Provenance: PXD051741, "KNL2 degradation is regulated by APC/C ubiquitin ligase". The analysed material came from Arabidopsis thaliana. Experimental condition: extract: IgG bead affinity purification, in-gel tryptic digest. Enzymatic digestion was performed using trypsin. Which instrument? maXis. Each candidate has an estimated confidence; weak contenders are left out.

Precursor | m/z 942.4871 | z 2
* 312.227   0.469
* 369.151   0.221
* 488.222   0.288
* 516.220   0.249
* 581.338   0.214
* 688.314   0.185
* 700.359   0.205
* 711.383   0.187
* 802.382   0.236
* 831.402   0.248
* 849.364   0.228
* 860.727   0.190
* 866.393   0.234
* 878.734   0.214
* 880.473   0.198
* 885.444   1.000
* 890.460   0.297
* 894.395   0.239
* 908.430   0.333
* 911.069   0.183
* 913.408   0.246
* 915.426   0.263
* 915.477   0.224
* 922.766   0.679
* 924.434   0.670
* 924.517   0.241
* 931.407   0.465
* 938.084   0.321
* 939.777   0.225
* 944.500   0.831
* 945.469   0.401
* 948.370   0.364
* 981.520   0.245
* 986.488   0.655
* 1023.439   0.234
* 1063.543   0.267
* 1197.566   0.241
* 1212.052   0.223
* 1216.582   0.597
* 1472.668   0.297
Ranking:
* VLVVEQTETPDQLEQR [90%]
Theoretical neutral mass: 1882.9636 Da
Precursor mass error: -2.1 ppm
Cleavages seen: 4 of 15
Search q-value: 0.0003
Neutral mass: 1882.960 Da
Ions assigned:
  885.444 y7
  986.488 y8
  1216.582 y10
  312.227 b3
  880.473 b8-18
  981.520 b9-18